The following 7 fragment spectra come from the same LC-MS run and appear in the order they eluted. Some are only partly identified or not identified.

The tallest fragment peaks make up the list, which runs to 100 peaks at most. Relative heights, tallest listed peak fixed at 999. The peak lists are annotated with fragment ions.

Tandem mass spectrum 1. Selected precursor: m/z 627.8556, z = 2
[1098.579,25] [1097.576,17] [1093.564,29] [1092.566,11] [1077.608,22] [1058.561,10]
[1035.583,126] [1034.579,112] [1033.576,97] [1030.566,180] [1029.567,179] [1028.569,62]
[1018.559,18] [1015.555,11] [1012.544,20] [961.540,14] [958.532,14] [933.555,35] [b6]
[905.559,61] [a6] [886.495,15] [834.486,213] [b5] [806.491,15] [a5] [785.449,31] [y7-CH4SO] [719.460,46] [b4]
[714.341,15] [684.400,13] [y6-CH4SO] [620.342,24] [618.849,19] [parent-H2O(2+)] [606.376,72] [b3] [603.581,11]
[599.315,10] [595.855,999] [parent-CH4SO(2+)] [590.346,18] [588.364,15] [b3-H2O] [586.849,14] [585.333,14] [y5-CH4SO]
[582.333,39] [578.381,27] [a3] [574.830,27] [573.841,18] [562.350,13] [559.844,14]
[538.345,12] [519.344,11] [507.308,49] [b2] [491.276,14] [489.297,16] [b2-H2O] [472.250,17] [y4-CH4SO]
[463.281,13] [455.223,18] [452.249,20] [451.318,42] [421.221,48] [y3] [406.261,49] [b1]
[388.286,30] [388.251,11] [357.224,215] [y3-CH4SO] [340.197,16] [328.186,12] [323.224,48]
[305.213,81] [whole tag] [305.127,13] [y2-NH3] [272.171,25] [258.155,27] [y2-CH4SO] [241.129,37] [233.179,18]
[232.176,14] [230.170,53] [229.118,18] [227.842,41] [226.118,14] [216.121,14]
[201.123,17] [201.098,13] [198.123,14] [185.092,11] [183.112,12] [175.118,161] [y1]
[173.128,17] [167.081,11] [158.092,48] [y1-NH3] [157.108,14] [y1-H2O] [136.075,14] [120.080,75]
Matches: {"[+304.2071]-TTVLDVM[+15.9949]R": "99%"}
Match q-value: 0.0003 | Measured neutral mass: 1253.697 Da | Residues whose order the peaks leave open: none

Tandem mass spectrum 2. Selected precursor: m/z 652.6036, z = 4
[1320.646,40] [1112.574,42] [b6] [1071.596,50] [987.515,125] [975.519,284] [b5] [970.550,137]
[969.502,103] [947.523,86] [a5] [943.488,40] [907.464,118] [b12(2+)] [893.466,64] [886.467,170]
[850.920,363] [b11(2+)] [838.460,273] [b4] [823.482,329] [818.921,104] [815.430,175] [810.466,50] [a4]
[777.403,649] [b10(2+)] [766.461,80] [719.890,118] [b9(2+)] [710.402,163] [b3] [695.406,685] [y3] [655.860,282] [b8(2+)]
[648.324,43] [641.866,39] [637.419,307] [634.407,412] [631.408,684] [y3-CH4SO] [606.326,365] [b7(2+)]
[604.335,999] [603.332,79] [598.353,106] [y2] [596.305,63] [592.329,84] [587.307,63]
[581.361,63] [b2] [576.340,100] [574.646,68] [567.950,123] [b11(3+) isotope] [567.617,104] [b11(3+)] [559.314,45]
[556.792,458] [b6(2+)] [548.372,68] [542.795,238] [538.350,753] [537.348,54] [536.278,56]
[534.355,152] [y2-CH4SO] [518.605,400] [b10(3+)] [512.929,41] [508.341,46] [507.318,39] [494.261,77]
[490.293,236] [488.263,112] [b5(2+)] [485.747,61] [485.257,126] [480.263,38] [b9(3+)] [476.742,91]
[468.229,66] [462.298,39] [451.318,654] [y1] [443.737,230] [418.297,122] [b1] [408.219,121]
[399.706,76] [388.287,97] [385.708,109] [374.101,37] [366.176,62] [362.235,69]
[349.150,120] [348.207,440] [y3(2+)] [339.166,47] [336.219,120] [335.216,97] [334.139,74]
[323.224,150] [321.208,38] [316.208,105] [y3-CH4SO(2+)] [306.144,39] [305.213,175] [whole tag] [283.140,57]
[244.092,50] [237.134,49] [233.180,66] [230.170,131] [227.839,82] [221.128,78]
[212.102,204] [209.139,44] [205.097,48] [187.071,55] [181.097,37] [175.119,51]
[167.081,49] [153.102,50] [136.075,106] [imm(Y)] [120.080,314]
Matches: {"[+304.2071]-LYEQHHVVQDM[+15.9949]LVPM[+15.9949]K[+304.2071]": "99%"}
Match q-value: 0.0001 | From protein: Delta(24)-sterol reductase (DHCR24, Q15392) | Measured neutral mass: 2606.385 Da | Residues whose order the peaks leave open: none
Looks chimeric with: [+304.2071]-GQNPNATFGEVSK[+304.2071]/3 at m/z 653.03, with b2 490.293, y2 538.350, b3 604.335, y3 637.419, y4 766.461, b5 815.430, y5 823.482, b6 886.467, y6 970.550, b7 987.515, y7 1071.596, b10 1320.646

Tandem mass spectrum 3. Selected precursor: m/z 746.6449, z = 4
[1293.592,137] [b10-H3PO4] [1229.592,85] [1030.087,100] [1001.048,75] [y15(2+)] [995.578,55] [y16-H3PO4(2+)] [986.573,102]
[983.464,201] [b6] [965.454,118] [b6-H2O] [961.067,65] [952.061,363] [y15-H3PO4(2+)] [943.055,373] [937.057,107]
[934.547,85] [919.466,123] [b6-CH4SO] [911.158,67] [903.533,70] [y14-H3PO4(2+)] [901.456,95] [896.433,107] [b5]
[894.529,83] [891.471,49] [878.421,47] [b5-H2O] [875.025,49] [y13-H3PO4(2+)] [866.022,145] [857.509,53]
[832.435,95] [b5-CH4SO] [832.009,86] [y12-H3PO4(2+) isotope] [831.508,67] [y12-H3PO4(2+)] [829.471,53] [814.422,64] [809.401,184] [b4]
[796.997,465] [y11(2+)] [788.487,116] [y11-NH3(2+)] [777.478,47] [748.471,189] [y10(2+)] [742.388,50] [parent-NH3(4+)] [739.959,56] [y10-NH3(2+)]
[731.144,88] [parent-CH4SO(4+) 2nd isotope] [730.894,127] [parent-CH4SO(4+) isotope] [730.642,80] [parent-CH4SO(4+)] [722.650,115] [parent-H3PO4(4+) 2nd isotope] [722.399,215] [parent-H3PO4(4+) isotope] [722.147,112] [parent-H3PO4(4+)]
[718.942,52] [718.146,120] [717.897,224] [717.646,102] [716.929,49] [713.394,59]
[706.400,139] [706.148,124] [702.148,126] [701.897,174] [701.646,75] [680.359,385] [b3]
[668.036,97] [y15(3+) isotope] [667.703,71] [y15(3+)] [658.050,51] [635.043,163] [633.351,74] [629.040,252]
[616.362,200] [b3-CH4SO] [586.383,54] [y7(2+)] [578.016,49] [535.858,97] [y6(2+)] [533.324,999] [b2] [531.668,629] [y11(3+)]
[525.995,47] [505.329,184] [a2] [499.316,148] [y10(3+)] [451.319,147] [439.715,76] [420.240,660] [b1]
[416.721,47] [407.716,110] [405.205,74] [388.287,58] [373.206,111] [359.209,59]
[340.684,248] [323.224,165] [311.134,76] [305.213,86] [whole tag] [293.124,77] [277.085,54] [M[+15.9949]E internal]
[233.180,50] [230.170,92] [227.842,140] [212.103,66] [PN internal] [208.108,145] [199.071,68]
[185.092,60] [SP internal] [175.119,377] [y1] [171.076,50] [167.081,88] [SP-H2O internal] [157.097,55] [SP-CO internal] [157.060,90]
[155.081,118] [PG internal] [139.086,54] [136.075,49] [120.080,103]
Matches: {"[+304.2071]-DIM[+15.9949]ESSPGSS[+79.9663]PPNLTPK[+304.2071]PLRR": "95%", "[+304.2071]-DIM[+15.9949]ESSPGS[+79.9663]SPPNLTPK[+304.2071]PLRR": "5%"}
Too few site-determining ions to place the modification firmly.
From protein: Tyrosine-protein kinase ABL1 (ABL1, P00519) | Measured neutral mass: 2982.550 Da | Residues whose order the peaks leave open: P7-S10, P12-L14, P16-R20

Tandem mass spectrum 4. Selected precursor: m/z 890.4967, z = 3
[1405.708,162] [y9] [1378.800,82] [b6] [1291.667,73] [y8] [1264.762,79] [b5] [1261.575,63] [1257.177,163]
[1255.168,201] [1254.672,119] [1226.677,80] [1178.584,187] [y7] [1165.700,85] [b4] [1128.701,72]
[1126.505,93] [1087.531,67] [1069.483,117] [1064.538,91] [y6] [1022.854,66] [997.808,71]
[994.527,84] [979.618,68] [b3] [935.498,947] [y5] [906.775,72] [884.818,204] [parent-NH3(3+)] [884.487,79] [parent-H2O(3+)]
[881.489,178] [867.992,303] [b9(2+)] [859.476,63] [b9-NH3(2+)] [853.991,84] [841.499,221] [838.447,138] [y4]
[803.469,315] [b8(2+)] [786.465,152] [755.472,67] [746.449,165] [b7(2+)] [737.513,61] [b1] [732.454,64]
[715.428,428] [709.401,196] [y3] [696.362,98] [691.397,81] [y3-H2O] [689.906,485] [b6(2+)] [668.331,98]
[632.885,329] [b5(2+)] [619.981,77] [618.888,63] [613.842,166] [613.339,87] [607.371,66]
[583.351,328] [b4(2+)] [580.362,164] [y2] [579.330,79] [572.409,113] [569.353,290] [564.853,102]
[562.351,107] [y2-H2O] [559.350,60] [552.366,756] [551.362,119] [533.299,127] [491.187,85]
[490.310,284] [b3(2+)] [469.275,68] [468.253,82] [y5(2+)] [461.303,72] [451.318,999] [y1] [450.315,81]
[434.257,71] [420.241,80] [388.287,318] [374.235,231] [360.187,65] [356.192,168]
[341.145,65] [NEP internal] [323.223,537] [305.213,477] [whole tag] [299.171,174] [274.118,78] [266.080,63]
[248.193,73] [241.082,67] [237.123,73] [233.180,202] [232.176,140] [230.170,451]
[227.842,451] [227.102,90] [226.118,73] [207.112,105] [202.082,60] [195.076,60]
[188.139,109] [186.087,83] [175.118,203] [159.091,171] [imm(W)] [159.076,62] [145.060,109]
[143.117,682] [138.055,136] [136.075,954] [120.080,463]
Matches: {"[+304.2071]-K[+304.2071]NQWVNLNEPEEEK[+304.2071]": "99%"}
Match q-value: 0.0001 | From protein: Protein transport protein Sec16A (SEC16A, O15027) | Measured neutral mass: 2668.468 Da | Residues whose order the peaks leave open: N2-Q3

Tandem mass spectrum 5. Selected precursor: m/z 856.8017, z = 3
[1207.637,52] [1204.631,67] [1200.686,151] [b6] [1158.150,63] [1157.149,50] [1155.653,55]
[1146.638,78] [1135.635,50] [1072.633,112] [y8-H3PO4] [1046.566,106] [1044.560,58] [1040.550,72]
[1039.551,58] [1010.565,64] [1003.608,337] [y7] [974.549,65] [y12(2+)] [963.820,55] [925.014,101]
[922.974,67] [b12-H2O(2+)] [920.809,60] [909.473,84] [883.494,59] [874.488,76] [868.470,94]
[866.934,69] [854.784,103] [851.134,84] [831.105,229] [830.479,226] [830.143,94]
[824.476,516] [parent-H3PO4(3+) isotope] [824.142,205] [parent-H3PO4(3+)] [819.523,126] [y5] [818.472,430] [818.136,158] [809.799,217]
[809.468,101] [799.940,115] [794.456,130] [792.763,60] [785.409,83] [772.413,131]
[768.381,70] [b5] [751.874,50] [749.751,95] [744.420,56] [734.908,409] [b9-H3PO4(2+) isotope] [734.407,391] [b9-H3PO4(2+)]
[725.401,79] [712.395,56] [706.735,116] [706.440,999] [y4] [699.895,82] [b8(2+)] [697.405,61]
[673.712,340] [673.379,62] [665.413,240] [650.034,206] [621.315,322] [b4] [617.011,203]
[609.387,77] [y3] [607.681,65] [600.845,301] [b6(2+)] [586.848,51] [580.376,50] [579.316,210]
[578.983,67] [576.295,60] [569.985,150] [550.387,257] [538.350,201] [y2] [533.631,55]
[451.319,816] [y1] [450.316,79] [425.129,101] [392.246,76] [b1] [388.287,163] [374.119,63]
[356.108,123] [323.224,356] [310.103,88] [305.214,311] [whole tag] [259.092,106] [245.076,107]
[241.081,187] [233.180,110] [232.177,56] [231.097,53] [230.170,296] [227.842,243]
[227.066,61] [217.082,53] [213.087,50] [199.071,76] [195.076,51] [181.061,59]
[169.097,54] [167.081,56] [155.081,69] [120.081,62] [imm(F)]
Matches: {"[+304.2071]-SGGDFK[+304.2071]PTS[+79.9663]PSLPASK[+304.2071]": "98%"}
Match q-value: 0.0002 | From protein: Sickle tail protein homolog (KIAA1217, Q5T5P2) | Measured neutral mass: 2567.383 Da | Residues whose order the peaks leave open: G2-D4, P7-T8, P10-S11

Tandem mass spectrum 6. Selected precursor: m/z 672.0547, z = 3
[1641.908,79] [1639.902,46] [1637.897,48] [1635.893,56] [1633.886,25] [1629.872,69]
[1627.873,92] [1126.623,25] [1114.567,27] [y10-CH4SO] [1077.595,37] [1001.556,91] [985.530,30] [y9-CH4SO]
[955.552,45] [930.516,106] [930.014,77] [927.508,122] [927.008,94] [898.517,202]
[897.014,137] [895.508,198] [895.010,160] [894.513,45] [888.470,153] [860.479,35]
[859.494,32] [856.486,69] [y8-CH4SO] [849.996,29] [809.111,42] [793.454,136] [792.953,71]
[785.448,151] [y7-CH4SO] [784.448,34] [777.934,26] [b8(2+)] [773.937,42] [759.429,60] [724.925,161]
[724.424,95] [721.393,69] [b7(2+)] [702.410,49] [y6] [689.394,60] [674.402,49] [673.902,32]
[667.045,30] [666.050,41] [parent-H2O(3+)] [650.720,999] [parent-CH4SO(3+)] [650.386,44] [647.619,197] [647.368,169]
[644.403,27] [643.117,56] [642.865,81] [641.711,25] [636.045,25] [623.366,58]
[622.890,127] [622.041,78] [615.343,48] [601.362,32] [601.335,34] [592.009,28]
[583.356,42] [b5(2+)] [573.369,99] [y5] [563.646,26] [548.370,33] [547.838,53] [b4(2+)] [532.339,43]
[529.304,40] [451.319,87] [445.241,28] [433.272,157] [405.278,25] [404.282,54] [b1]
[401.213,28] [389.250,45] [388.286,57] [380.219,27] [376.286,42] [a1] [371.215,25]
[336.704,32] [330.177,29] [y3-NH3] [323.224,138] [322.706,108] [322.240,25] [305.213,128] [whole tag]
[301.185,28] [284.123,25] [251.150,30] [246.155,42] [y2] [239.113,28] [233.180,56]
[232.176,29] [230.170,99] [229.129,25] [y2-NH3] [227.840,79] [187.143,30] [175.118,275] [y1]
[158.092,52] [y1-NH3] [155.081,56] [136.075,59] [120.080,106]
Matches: {"[+304.2071]-VK[+304.2071]EEAM[+15.9949]EILTAR": "90%"}
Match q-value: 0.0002 | From protein: SPATS2-like protein (SPATS2L, Q9NUQ6) | Measured neutral mass: 2013.142 Da | Residues whose order the peaks leave open: K2-E4, L9-T10

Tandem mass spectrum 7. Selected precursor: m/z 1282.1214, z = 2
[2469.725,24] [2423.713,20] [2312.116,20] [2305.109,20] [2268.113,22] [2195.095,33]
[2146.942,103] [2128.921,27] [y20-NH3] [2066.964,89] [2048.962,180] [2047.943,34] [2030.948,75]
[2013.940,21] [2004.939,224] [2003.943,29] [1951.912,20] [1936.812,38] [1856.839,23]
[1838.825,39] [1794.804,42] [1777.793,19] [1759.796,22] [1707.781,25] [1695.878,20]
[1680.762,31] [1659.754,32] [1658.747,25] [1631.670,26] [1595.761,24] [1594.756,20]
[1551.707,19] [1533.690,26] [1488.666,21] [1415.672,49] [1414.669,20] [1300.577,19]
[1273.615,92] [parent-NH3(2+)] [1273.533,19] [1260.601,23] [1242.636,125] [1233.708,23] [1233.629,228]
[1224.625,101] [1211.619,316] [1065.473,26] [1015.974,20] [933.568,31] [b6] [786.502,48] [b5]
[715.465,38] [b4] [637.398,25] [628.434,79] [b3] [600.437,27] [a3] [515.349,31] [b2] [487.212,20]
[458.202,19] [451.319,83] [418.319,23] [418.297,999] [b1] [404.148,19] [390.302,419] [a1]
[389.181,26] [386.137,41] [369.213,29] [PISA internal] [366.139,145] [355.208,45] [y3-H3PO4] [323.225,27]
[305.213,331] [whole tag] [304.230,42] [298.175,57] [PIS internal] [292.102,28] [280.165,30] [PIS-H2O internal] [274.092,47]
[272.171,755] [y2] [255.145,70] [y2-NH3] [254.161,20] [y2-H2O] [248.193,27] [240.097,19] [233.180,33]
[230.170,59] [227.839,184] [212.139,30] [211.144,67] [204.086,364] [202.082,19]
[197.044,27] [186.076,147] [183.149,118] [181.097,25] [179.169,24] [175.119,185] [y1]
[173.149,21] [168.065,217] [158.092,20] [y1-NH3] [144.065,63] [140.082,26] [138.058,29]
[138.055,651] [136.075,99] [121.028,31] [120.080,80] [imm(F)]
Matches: {"[+304.2071]-IPISAFSTSSAAEQNSNTT[+79.9663]PR": "80%"}
Measured neutral mass: 2562.228 Da

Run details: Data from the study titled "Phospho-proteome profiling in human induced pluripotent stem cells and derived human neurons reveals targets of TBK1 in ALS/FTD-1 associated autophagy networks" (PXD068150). The biological material was derived from Homo sapiens. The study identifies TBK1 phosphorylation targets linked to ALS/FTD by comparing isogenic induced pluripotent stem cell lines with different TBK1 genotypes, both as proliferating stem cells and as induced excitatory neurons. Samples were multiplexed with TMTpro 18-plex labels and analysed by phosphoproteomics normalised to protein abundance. Experimental condition: method: TMTpro 18-plex, Orbitrap HCD MS2. Proteins were digested with trypsin. MS/MS fragmentation: HCD.